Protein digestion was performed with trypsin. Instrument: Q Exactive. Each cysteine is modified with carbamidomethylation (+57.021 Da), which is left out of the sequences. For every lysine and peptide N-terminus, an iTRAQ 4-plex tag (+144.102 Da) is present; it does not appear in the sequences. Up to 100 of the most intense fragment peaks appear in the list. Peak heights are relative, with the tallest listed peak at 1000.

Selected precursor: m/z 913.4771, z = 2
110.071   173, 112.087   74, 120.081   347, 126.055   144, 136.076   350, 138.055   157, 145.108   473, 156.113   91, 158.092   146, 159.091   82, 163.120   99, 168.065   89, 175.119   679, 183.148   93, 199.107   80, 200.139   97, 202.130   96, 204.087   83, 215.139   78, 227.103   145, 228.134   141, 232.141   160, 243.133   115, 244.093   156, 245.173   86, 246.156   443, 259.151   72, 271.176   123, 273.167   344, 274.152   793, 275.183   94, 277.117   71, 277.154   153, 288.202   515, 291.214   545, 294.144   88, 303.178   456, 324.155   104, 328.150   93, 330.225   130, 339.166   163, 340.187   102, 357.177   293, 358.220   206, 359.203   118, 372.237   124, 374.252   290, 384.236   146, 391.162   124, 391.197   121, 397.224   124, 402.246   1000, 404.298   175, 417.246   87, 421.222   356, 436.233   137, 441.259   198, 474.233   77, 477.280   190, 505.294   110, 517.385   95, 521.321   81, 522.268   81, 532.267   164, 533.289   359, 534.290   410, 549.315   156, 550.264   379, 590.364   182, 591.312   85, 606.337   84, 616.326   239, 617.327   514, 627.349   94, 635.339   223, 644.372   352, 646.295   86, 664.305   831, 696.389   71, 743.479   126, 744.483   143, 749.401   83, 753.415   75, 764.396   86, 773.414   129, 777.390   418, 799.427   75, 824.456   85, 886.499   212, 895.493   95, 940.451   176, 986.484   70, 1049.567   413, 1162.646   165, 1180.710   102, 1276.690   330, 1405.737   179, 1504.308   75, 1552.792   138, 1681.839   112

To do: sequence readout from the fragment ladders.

At charge 2+, a precursor m/z of 913.4771 gives a neutral mass of 1824.940 Da.

y series, C-terminal end first, starting from the mass of water plus a proton (19.018):
y1 175.119: +156.101 = R
y2 288.202: +113.083 = L/I
y3 417.246: +129.044 = E
y5 644.372: +227.126 = a gap (could be A + R, or L/I + N, or Q + V, in either order)
y6 773.414: +129.042 = E
y7 886.499: +113.085 = L/I
y8 1049.567: +163.068 = Y
y9 1162.646: +113.079 = L/I
y10 1276.690: +114.044 = N
y11 1405.737: +129.047 = E
y12 1552.792: +147.055 = F
Final y -> MH+: 273.15 = E with the terminal +144.10

b ladder as read from the N-terminus, with a proton (1.007) as the base:
b1 274.152: +273.145 = E with the terminal +144.10
b2 421.222: +147.070 = F
b3 550.264: +129.042 = E
b4 664.305: +114.041 = N
b5 777.390: +113.085 = L/I
b6 940.451: +163.061 = Y

Combined: EFENLYLE{227.126}ELR. These steps give only the mass of each gap. Any L could be I.

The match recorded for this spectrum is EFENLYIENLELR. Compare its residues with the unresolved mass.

- NL: calculated 227.127, observed 227.126
Total: 1824.938 Da calculated, 1824.940 Da from the precursor.

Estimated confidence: 99%
Peak annotations: 112.087 immonium R-NH3, 120.081 immonium F, 136.076 immonium Y, 145.108 whole tag, 158.092 y1-NH3, 175.119 y1, 246.156 a1, 271.176 y2-NH3, 274.152 b1, 288.202 y2, 339.166 internal ENL-H2O, 357.177 internal ENL, 391.162 internal FEN, 391.197 internal NLY, 417.246 y3, 421.222 b2, 522.268 a3, 550.264 b3, 627.349 y5-NH3, 644.372 y5, 646.295 b4-H2O, 664.305 b4, 773.414 y6, 777.390 b5, 886.499 y7, 940.451 b6, 1049.567 y8, 1162.646 y9, 1276.690 y10, 1405.737 y11, 1552.792 y12